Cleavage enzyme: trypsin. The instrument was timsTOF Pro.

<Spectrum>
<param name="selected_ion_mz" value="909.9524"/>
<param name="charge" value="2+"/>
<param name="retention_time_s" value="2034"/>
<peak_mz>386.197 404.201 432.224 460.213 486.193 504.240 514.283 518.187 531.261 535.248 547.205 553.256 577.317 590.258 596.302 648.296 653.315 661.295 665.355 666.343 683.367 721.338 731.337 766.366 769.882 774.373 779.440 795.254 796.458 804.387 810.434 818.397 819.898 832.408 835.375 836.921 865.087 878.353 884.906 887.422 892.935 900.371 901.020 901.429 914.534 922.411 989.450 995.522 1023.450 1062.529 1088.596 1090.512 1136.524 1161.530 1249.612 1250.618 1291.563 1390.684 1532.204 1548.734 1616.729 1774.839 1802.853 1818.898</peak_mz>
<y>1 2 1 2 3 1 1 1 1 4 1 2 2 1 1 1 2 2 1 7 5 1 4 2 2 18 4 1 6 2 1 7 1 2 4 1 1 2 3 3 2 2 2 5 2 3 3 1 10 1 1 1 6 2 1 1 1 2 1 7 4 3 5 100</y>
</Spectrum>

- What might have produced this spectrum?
  - LASPSNLITSNWMQEK	0.99

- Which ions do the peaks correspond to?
  386.197 -> y3-H2O, 535.248 -> y4, 553.256 -> b6-NH3, 665.355 -> b7-H2O, 666.343 -> b7-NH3, 683.367 -> b7, 721.338 -> y5, 774.373 -> y13^2, 779.440 -> b8-NH3, 796.458 -> b8, 835.375 -> y6, 901.429 -> parent-NH3^2, 922.411 -> y7, 1023.450 -> y8, 1136.524 -> y9, 1249.612 -> y10, 1250.618 -> y10 13C, 1818.898 -> parent

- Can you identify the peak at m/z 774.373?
  The signal at m/z 774.373 is annotated y13^2: the last 13 residues (PSNLITSNWMQEK), charge 2+.

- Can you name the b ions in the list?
  b7 and b8.

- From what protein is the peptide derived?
  NAD-dependent epimerase/dehydratase domain-containing protein (PDIGIT_LOCUS12182, A0A9W4URJ1), residues 237 to 252.

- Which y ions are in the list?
  y4, y5, y6, y7, y8, y9, y10 and y13.